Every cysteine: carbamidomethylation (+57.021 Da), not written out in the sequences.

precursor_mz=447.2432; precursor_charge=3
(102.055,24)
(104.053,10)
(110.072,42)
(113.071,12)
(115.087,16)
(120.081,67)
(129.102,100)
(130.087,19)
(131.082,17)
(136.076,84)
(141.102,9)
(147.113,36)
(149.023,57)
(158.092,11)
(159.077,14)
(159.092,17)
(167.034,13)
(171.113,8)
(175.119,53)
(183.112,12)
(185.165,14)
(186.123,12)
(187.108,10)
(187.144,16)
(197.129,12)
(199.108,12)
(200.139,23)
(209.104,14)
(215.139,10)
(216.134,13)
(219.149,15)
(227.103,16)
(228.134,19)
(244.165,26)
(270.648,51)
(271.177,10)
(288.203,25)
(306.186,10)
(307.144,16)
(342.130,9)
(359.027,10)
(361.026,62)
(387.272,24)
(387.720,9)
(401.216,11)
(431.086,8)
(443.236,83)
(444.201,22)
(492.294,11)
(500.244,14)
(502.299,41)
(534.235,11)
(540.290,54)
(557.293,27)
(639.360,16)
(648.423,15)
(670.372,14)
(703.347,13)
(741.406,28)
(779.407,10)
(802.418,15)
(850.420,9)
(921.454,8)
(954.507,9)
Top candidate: ASNLNVAIIHCK (firm)
PTMs: only the fixed ones; Elemental formula: C57H98N18O17S; Monoisotopic mass: 1338.7078 Da; Share of listed intensity explained: 24%; Bond coverage: 9 of 11; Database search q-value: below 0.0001; Neutral mass: 1338.708 Da; Order not shown by the fragments: A1-S2, N3-L4
Identified fragments: 110.072 imm H, 129.102 y1-18, 130.087 y1-17, 131.082 a2, 147.113 y1, 159.077 b2, 307.144 y2, 444.201 y3, 500.244 b5, 557.293 y4, 670.372 y5, 741.406 y6, 954.507 y8

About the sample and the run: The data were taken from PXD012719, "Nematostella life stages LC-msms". The sample analysed here came from Nematostella vectensis. The peptides result from digestion with trypsin. MS2 spectra: HCD, acquired on Q Exactive.